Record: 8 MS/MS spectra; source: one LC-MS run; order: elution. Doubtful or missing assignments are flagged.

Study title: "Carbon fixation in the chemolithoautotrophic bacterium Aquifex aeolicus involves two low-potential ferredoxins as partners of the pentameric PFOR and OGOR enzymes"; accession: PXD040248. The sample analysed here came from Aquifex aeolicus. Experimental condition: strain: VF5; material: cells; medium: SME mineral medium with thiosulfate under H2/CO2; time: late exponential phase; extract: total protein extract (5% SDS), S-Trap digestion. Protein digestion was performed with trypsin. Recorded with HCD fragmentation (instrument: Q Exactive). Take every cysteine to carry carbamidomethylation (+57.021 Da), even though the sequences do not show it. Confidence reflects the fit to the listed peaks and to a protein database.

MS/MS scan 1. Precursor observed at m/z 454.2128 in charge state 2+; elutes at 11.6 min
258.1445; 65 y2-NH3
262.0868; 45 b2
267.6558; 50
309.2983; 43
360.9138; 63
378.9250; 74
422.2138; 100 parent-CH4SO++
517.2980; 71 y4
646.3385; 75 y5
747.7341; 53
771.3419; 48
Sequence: M(+15.99)NEELQK (75%); other (25%)

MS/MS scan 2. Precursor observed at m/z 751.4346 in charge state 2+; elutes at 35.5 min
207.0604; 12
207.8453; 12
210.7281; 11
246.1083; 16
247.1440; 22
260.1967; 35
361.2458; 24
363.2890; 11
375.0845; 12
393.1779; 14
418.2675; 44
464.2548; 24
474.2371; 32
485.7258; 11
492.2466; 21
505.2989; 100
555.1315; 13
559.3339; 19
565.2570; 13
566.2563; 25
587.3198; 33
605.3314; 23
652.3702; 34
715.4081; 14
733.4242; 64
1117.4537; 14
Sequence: not identified

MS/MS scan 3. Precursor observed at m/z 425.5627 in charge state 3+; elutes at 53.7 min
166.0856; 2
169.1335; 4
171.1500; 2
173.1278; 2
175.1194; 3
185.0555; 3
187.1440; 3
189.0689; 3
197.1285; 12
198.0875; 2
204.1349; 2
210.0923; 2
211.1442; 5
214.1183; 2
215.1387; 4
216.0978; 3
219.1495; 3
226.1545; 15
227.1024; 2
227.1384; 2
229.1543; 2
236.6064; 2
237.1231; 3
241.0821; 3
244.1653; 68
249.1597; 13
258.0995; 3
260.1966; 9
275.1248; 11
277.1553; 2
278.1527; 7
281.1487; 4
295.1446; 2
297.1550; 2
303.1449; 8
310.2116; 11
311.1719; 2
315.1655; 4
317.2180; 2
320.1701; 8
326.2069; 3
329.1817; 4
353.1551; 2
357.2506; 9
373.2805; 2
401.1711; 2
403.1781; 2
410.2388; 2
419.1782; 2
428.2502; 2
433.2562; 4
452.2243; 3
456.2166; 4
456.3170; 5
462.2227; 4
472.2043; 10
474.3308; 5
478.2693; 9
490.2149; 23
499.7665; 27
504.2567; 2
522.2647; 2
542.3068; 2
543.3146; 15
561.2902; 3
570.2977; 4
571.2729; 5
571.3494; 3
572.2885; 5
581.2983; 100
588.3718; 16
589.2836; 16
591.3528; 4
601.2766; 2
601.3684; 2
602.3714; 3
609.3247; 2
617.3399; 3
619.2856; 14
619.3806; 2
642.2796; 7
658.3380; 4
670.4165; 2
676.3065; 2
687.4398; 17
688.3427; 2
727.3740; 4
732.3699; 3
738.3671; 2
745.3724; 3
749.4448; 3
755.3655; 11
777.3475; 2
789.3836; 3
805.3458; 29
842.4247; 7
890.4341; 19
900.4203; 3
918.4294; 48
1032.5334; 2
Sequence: unknown

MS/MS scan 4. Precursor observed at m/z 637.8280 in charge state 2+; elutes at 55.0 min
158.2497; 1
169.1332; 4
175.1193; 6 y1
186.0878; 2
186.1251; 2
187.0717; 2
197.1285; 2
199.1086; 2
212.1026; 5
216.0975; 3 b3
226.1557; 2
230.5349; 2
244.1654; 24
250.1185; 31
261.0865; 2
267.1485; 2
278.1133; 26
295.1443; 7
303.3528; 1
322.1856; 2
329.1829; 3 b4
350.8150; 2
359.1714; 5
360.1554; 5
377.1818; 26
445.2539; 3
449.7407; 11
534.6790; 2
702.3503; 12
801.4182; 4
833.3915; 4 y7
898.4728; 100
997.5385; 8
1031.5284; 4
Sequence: SGALITADYAHR (65%); other (35%)

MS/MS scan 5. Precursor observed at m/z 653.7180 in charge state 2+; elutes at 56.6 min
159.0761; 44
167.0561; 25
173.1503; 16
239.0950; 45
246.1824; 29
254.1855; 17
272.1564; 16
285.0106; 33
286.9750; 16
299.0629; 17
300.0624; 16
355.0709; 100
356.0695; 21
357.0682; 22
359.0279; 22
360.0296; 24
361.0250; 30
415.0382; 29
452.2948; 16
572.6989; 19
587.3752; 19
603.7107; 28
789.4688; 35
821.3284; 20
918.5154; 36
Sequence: none found

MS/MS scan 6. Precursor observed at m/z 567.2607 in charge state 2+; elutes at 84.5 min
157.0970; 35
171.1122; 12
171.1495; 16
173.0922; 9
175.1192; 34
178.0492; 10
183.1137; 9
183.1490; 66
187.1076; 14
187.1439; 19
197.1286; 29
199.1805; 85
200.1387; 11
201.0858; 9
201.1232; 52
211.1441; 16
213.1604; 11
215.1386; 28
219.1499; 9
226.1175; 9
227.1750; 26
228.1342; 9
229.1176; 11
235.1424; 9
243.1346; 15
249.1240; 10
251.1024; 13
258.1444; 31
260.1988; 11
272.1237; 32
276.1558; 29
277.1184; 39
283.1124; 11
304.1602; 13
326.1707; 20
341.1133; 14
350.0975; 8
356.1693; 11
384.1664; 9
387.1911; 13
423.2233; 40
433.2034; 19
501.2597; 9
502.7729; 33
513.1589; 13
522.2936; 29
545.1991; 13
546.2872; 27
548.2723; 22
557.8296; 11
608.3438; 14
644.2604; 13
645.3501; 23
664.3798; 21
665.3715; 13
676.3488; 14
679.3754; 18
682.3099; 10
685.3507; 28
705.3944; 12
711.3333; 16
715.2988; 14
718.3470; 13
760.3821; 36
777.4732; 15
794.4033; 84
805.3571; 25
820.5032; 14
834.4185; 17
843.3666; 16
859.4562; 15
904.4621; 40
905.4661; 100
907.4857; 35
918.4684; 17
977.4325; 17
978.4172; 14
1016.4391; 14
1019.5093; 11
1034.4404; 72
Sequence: unidentified
Seems to contain ions of: EDHYVAQVDVIEER, 3+, precursor 567.94. Ions: y1 175.1192, y2 304.1602, y3 433.2034, b4 545.1991, y4 546.2872, y6 760.3821, b7 843.3666, y7 859.4562

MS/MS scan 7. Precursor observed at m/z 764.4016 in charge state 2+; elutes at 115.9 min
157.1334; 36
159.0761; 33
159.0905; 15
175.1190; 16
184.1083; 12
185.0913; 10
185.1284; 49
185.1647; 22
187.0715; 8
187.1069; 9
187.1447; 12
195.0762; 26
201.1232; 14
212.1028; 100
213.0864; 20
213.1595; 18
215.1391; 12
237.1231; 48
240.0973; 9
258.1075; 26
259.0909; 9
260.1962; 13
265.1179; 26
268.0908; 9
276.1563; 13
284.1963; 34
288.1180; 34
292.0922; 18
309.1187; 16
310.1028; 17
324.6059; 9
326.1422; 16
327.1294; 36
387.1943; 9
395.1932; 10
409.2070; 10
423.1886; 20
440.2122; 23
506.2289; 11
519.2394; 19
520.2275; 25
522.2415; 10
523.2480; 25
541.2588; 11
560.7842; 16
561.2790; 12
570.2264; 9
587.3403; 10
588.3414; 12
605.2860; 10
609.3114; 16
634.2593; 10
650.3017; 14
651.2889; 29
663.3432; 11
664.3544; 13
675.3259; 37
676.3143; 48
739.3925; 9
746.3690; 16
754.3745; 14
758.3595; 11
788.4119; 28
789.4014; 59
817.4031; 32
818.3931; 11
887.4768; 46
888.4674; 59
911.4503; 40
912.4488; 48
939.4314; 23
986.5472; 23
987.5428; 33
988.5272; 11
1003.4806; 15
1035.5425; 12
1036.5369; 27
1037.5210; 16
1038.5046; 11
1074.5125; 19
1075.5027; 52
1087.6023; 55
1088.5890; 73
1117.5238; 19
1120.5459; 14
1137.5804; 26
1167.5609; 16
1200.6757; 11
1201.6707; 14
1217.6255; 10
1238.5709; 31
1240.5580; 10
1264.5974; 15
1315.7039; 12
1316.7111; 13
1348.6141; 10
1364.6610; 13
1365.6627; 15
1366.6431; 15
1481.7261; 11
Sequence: no peptide assigned

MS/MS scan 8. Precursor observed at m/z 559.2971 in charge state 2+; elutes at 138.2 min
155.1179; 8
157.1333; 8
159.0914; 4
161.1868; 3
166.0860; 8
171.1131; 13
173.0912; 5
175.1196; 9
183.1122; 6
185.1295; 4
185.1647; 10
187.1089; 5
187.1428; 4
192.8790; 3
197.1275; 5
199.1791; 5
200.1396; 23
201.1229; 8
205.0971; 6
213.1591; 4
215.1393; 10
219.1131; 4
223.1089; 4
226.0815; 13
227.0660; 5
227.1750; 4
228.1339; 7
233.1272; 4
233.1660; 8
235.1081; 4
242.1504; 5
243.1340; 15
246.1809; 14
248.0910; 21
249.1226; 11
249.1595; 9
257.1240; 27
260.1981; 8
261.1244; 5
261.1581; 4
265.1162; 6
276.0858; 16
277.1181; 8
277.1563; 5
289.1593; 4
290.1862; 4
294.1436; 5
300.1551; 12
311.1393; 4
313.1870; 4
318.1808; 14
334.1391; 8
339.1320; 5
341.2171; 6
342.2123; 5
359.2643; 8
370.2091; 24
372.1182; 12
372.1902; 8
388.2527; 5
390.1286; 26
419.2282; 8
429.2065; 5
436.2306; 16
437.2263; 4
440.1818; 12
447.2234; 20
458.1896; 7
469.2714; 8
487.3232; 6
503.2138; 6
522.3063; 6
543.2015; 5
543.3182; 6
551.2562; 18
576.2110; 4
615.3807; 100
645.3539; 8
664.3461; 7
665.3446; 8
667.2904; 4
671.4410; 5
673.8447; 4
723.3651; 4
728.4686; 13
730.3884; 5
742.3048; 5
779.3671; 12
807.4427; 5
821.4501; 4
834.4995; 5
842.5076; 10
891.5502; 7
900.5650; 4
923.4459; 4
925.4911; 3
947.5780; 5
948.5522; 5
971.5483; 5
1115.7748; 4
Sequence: none found